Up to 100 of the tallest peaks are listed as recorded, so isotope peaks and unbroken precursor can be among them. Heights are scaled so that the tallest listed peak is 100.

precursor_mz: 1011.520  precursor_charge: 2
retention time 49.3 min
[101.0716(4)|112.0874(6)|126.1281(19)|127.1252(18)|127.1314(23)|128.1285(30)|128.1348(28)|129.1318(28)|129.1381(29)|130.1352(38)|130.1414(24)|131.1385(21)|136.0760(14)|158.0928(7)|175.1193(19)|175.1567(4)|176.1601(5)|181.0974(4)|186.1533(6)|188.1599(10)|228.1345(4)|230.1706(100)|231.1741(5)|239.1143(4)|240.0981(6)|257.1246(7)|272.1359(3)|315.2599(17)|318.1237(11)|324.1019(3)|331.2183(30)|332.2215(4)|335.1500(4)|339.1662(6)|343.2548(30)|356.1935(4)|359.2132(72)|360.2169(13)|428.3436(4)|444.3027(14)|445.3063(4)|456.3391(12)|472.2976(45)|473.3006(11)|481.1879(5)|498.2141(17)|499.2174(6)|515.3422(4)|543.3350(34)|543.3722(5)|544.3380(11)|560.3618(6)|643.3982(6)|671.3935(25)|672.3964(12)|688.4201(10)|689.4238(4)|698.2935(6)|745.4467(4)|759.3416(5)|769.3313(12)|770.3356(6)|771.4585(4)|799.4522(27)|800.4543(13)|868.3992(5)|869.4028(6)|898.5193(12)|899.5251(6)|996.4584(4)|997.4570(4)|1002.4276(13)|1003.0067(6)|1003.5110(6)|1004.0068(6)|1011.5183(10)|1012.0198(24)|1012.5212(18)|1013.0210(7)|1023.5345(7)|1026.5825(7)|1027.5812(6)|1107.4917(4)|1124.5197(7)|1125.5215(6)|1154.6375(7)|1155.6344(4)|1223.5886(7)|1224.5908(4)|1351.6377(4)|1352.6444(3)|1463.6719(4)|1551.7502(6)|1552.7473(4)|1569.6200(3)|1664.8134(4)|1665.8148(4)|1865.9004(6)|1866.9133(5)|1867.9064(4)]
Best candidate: [TMT6plex]-ELAQQVQQVAAEYC[Carbamidomethyl]R
P(correct): 0.99
Alternative assignments: none
Calculated monoisotopic mass: 2021.0203 Da
Intensity explained: 82%
Protein: Probable ATP-dependent RNA helicase DDX5 (Ddx5, Q61656)
Protein positions: 178-192
Species: Mus musculus
Order not fixed by the main ion series: A11-E12
What each peak is: Imm-Q (101.0716); Imm-R-NH3 (112.0874); tag reporter (126.1281); tag reporter (127.1252); tag reporter (127.1314); tag reporter (128.1285); tag reporter (128.1348); tag reporter (129.1318); tag reporter (129.1381); tag reporter (130.1352); tag reporter (130.1414); tag reporter (131.1385); Imm-Y (136.0760); y1-NH3 (158.0928); y1 (175.1193); internal QV (228.1345); cleaved tag (230.1706); cleaved tag 13C (231.1741); internal QQ (257.1246); y2-NH3 (318.1237); internal YC[Carbamidomethyl] (324.1019); a1 (331.2183); a1 13C (332.2215); y2 (335.1500); internal QQV (356.1935); b1 (359.2132); b1 13C (360.2169); a2 (444.3027); a2 13C (445.3063); b2 (472.2976); b2 13C (473.3006); y3-NH3 (481.1879); y3 (498.2141); y3 13C (499.2174); a3 (515.3422); b3 (543.3350); b3 13C (544.3380); a4 (643.3982); b4 (671.3935); b4 13C (672.3964); y5 (698.2935); y6 (769.3313); y6 13C (770.3356); a5 (771.4585); b5 (799.4522); b5 13C (800.4543); y7 (868.3992); b6 (898.5193); b6 13C (899.5251); y8 (996.4584); y8 13C (997.4570); precursor-NH3++ (1003.0067); precursor-NH3++ 13C (1003.5110); precursor-NH3++ 13C2 (1004.0068); precursor++ (1011.5183); precursor++ 13C (1012.0198); precursor++ 13C2 (1012.5212); precursor++ 13C3 (1013.0210); b7 (1026.5825); b7 13C (1027.5812); y9-NH3 (1107.4917); y9 (1124.5197); y9 13C (1125.5215); b8 (1154.6375); b8 13C (1155.6344); y10 (1223.5886); y10 13C (1224.5908); y11 (1351.6377); y11 13C (1352.6444)

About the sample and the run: Taxonomy: Mus musculus. Recorded for this sample: strain: C57BL/6 background; material: tibialis anterior muscle; health: mixed: healthy and Duchenne muscular dystrophy models; time: 80 weeks of age; multiplexed genotypes: wild type, mdx, mdx52 (3 mice each); fraction: IEF fraction 45. Proteolysis: trypsin. Spectra were acquired by HCD fragmentation; the instrument was Q Exactive.